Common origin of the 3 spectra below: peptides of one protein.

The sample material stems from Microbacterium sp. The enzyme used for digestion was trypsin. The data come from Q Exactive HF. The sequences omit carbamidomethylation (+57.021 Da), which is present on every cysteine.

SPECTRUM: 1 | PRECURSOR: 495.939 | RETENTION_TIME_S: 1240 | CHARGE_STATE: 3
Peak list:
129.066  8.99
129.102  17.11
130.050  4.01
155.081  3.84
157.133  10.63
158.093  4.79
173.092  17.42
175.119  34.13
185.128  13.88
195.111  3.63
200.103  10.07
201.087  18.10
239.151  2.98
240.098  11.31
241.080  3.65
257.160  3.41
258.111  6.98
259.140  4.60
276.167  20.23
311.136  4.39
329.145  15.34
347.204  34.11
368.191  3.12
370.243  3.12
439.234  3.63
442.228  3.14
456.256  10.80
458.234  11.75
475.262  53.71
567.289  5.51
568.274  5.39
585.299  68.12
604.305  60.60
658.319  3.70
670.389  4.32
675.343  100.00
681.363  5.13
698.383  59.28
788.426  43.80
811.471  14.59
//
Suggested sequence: KQAQEILAEQATR [99%]
Assignments:
  675.343 y6
  585.299 b5
  604.305 y5
  698.383 b6
  475.262 y4
  788.426 y7
  175.119 y1
  347.204 y3
  276.167 y2
  201.087 int(AE)
  173.092 int(AT)
  329.145 int(AQE)
  811.471 b7
  185.128 int(LA)
  458.234 y4-NH3
  240.098 int(QE-H2O)
  456.256 b4
  157.133 int(LA-CO)
  200.103 int(QA)
  258.111 int(QE)
  567.289 b5-H2O
  568.274 b5-NH3
  681.363 b6-NH3
  158.093 y1-NH3
  259.140 y2-NH3
  311.136 int(AQE-H2O)
  670.389 a6
  155.081 int(AT-H2O)
  658.319 y6-NH3
  439.234 b4-NH3
  257.160 b2
  442.228 int(AQEI)
  239.151 b2-H2O

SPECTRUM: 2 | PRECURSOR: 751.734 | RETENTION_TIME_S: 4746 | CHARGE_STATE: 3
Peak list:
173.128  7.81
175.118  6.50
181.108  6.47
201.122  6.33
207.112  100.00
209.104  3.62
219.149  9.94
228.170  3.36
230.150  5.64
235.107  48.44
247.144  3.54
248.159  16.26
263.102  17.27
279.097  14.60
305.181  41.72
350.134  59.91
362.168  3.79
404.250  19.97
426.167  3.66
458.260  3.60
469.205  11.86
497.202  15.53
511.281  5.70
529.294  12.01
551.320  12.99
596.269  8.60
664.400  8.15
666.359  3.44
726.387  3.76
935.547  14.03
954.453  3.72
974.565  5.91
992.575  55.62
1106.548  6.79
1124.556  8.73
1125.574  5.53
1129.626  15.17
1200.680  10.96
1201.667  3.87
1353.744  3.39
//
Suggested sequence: AYDFVKETVAHGGTILFVGTK [99%]
Assignments:
  207.112 a2
  350.134 b3
  992.575 y10
  235.107 b2
  305.181 y3
  404.250 y4
  263.102 int(DF)
  248.159 y2
  497.202 b4
  1129.626 y11
  279.097 int(YD)
  935.547 y9
  551.320 y5
  469.205 a4
  1200.680 y12
  219.149 int(FV-CO)
  1124.556 b10
  596.269 b5
  664.400 y6
  173.128 int(TV-CO)
  1106.548 b10-H2O
  181.108 int(AH-CO)
  201.122 int(TV)
  974.565 y10-H2O
  230.150 y2-H2O
  362.168 int(DFV)
  954.453 b8
  426.167 int(YDF)
  209.104 int(AH)
  458.260 int(VKET)
  247.144 int(FV)
  228.170 int(VK)

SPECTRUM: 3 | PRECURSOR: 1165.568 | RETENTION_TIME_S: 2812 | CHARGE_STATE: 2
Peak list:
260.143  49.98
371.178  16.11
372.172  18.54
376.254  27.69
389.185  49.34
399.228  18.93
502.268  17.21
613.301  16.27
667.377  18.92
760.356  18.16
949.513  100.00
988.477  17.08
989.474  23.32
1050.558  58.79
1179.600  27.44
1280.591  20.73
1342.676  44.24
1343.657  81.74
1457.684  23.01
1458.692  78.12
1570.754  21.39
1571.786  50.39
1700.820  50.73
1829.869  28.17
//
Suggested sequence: MKELEELDYETPANSGFTKK [99%]
Assignments:
  949.513 y9
  1050.558 y10
  260.143 b2
  389.185 b3
  1342.676 y12
  376.254 y3
  1179.600 y11
  1457.684 y13
  1570.754 y14
  667.377 y6
  760.356 b6
  502.268 b4
  988.477 b8
  613.301 b5-H2O
  371.178 b3-H2O

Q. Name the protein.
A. 30S ribosomal protein S2 (rpsB, A0ACD4B1K3, Microbacterium maritypicum).

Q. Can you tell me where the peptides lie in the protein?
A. AYDFVKETVAHGGTILFVGTK (53-73), KQAQEILAEQATR (74-86), MKELEELDYETPANSGFTKK (114-133).

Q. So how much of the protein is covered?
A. 17% of the protein: 54 of 316 residues.